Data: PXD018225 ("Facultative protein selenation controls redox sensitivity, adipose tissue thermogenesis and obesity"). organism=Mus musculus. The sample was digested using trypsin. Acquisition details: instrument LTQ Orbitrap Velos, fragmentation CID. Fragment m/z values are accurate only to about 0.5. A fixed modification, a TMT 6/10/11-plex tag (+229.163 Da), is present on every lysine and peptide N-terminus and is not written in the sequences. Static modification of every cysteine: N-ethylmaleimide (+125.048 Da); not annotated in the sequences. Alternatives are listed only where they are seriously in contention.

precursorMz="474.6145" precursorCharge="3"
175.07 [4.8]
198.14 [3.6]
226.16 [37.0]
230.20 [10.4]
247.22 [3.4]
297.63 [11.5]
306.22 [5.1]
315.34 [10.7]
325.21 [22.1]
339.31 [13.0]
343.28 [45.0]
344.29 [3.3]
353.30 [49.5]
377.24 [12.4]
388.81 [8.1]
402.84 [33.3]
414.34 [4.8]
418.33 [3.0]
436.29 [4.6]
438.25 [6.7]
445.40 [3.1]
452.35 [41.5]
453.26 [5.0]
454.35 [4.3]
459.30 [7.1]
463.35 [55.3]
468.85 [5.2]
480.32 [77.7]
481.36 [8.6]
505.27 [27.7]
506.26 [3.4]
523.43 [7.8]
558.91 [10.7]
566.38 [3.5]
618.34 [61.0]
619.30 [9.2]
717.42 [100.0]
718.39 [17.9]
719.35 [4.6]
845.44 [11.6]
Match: LHPQVLQAMR, probability 0.99
Monoisotopic mass: 1420.8176 Da
Error: +2.9 ppm
Bonds covered: 9 of 9
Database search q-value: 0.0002
Measured neutral mass: 1420.822 Da
Order not shown by the fragments: none
Matched peaks: y1+ at 175.07, y2+ at 306.22, a1+ at 315.34, b1+ at 343.28, b4++ at 353.30, y3+ at 377.24, b5++ at 402.84, a2+ at 452.35, b6++ at 459.30, b2+ at 480.32, b2+ iso1 at 481.36, y4+ at 505.27, y4+ iso1 at 506.26, b7++ at 523.43, b8++ at 558.91, y5+ at 618.34, y5+ iso1 at 619.30, y6+ at 717.42, y6+ iso1 at 718.39, y7+ at 845.44